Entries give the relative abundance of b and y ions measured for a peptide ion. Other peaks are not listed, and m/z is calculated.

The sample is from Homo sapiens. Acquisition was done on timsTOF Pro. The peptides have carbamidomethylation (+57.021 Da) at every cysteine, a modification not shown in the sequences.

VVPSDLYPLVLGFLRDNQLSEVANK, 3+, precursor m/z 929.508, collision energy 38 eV
560.304	77	y5
774.403	34	b7
852.457	69	y15^2+
1002.521	44	y9
1007.060	61	y18^2+
1088.592	49	y19^2+
1145.134	58	y20^2+
1202.647	54	y21^2+
1246.163	100	y22^2+
1294.690	14	y23^2+
1590.823	7	y14

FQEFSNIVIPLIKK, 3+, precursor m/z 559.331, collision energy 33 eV
388.292	100	y3
405.177	60	b3
552.245	49	b4
598.429	72	y5
639.277	69	b5
711.513	38	y6
753.320	43	b6
810.581	61	y7
866.404	84	b7

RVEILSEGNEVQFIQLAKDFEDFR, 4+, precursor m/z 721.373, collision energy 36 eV
322.187	63	y2
385.219	75	b3
498.303	74	b4
514.246	9	y8^2+
611.388	76	b5
698.420	100	b6
713.325	94	y5
764.893	70	y12^2+
827.462	43	b7
828.352	55	y6
828.923	59	y13^2+
998.527	28	b9
1027.484	34	y8
1028.510	45	y17^2+
1127.569	23	b10
1226.638	43	b11

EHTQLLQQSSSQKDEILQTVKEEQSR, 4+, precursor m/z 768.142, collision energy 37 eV
267.109	77	b2
368.156	84	b3
425.725	98	b7^2+
488.757	97	y8^2+
552.786	95	y9^2+
609.299	75	b5
648.295	60	y5
665.870	96	y11^2+
722.383	100	b6
776.390	93	y6
850.442	60	b7
875.458	42	y7
926.955	31	b16^2+
959.497	68	y16^2+
976.506	52	y8
978.500	80	b8
1003.013	84	y17^2+
1110.559	12	y19^2+
1239.596	59	b11
1330.733	75	y11

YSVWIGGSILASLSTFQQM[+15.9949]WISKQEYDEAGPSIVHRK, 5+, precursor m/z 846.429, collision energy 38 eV
350.171	75	b3
440.273	78	y3
536.250	35	b4
539.341	100	y4
649.334	89	b5
763.377	73	b7
836.510	51	y7
850.409	19	b8
893.532	38	y8
1076.578	54	b10
1209.597	50	y20^2+
1234.647	51	b12

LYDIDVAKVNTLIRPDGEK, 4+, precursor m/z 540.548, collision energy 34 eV
392.182	94	b3
514.790	39	y9^2+
545.257	65	y5
571.812	83	y10^2+
621.346	100	y11^2+
685.394	58	y12^2+
701.358	71	y6
720.912	80	y13^2+
814.442	67	y7
827.960	84	y15^2+
884.502	80	y16^2+
1142.616	34	y10
1241.685	28	y11

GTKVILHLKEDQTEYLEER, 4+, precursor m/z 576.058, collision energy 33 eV
304.162	38	y2
386.240	65	b4
433.204	32	y3
499.324	44	b5
546.288	35	y4
612.408	58	b6
617.861	44	b11^2+
681.891	100	b12^2+
709.352	37	y5
862.551	45	b8

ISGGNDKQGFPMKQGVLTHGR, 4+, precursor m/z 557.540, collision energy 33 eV
369.199	11	y3
370.214	47	y7^2+
429.209	32	b5
470.247	95	y4
498.291	100	y9^2+
563.811	4	y10^2+
583.331	34	y5
612.338	35	y11^2+
672.331	40	b7
682.399	30	y6
685.872	22	y12^2+
739.421	26	y7
800.390	27	b8
822.912	26	b16^2+
842.459	37	y15^2+
857.411	5	b9
867.480	18	y8
879.454	22	b17^2+
1126.615	23	y10
1223.668	21	y11
1427.758	18	y13

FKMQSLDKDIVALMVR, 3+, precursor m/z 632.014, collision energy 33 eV
405.228	37	y3
518.312	89	y4
522.815	89	y9^2+
535.270	44	b4
547.271	78	b9^2+
589.349	86	y5
636.871	89	y11^2+
680.387	81	y12^2+
688.417	86	y6
688.866	100	b12^2+
801.502	65	y7
809.936	98	y14^2+
873.984	76	y15^2+
916.528	97	y8
1093.535	49	b9

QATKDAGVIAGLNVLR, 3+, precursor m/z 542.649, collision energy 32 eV
272.640	7	b5^2+
501.314	38	y4
614.398	52	y5
615.310	42	b6
671.420	68	y6
672.331	43	b7
742.457	95	y7
771.400	57	b8
855.541	100	y8
884.484	52	b9

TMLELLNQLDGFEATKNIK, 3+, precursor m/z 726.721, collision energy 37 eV
233.095	57	b2
346.180	95	b3
475.222	100	b4
561.793	91	y10^2+
618.335	76	y11^2+
674.420	64	y6
701.390	38	b6
739.386	63	y13^2+
795.928	61	y14^2+
803.462	72	y7
852.470	47	y15^2+
916.991	59	y16^2+
943.492	50	b8
950.531	54	y8
973.533	88	y17^2+
1007.552	63	y9
1122.579	47	y10
1235.663	37	y11